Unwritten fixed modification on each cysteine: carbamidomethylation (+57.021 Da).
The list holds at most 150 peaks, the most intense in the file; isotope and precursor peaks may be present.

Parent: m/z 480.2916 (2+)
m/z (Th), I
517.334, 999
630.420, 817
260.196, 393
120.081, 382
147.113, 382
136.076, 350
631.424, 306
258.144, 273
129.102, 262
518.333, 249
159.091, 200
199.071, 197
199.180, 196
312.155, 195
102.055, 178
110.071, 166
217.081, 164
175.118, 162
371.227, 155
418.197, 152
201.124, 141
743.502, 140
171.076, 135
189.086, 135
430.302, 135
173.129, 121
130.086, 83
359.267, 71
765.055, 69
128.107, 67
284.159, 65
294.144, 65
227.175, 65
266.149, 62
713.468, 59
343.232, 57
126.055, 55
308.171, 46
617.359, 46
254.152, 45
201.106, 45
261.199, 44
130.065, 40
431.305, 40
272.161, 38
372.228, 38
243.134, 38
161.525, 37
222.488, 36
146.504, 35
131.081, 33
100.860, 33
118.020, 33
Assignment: ESILSAVLK
Estimated confidence: very strong, 99%
Molecular formula: C43H78N10O14 | Theoretical neutral mass: 958.5699 Da | Share of listed intensity explained: 70%
Peak assignments: 102.055 is a(1); 129.102 is y(1)-H2O; 130.086 is y(1)-NH3; 147.113 is y(1); 173.129 is int SI-CO; 189.086 is a(2); 199.071 is b(2)-H2O; 199.180 is int IL-CO; 201.124 is int SI; 217.081 is b(2); 227.175 is int IL; 254.152 is int LSA-H2O; 258.144 is int SAV; 260.196 is y(2); 261.199 is y(2)+i; 272.161 is int LSA; 312.155 is b(3)-H2O; 359.267 is y(3); 371.227 is int LSAV; 372.228 is int LSAV+i; 430.302 is y(4); 431.305 is y(4)+i; 517.334 is y(5); 518.333 is y(5)+i; 630.420 is y(6); 631.424 is y(6)+i; 743.502 is y(7)

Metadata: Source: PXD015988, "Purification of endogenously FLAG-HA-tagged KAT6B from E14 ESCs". This one is from Mus musculus. Endogenous KAT6B was tagged at its N-terminus with FLAG-HA by CRISPR editing in mouse E14 embryonic stem cells, and KAT6B with its associated proteins was purified from nuclear extract by anti-FLAG affinity purification to identify interaction partners. Three replicate purifications were analysed. Sample conditions: strain: E14 embryonic stem cells; material: nuclear extract; genotype: endogenous N-terminal FLAG-HA-tagged Kat6b; treatment: FLAG affinity purification, bait KAT6B; extract: anti-FLAG pull-down eluate, in-gel trypsin digest. Digest: trypsin. MS2 spectra: HCD, acquired on Orbitrap Fusion Lumos.